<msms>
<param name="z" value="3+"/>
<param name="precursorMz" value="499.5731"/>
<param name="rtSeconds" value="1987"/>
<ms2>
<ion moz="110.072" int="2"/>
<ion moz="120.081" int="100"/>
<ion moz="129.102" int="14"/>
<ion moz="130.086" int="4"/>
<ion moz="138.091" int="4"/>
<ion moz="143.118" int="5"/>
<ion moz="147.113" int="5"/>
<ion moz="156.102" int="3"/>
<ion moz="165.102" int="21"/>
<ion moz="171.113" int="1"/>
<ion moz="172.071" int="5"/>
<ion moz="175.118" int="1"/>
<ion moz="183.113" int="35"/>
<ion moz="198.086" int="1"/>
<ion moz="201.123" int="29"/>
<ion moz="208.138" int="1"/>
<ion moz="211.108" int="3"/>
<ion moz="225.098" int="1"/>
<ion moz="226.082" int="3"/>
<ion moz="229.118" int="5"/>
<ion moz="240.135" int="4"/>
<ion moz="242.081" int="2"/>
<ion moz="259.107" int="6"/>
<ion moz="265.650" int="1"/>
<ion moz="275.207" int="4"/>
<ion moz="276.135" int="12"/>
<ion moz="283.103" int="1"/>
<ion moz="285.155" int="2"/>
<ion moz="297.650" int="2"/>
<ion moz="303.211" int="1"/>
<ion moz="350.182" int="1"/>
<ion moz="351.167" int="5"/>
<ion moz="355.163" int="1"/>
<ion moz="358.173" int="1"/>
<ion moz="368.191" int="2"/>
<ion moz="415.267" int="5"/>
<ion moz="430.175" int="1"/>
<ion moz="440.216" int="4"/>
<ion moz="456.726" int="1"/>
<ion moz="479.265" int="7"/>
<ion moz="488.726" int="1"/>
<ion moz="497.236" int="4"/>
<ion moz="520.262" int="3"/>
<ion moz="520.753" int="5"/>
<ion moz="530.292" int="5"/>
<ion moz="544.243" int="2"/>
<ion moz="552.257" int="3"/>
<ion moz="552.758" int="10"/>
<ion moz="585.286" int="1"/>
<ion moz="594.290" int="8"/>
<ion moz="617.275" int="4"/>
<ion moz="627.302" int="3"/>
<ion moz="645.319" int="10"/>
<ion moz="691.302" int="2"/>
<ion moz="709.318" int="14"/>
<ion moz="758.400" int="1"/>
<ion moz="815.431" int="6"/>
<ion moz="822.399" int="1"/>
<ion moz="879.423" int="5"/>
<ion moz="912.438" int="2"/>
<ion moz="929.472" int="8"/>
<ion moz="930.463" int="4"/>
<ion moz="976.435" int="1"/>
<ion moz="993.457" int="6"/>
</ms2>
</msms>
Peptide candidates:
1) EVFQNGLDDGM(ox)KK - 99%
Elemental formula: C63H101N17O23S | Theoretical neutral mass: 1495.6977 Da | Share of listed intensity explained: 71% | Bond coverage: 9 of 12 | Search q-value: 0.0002 | Protein match: Uncharacterized protein (DPMN_026951, A0A9D4LUD5) | Location: 78-90 | Stretches of unproven order: E1-V2, F3-Q4, G10-M11
Marked peaks: 120.081 (immonium F) | 201.123 (a2) | 129.102 (y1-18) | 709.318 (y6) | 276.135 (int(FQ)) | 645.319 (y6-64) | 552.758 (y10-17^2+) | 594.290 (y5) | 929.472 (y9-64) | 479.265 (y4) | 993.457 (y9) | 147.113 (y1) | 879.423 (y8) | 530.292 (y5-64) | 143.118 (int(GL-28)) | 415.267 (y4-64) | 229.118 (b2) | 172.071 (int(NG)) | 497.236 (y9^2+) | 130.086 (y1-17) | 275.207 (y2) | 240.135 (y4^2+) | 440.216 (y8^2+) | 211.108 (b2-18) | 552.257 (y10-18^2+) | 285.155 (int(NGL)) | 691.302 (y6-18) | 297.650 (y5^2+) | 171.113 (int(GL)) | 758.400 (y7-64) | 358.173 (b3-18) | 822.399 (y7) | 355.163 (y6^2+) | 488.726 (y9-17^2+) | 976.435 (y9-17) | 265.650 (y5-64^2+) | 208.138 (y4-64^2+)

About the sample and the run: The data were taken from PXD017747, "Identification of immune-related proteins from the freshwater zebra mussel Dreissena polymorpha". Organism of origin: Dreissena polymorpha. Proteins were digested with trypsin. The mass spectrometer was Q Exactive HF.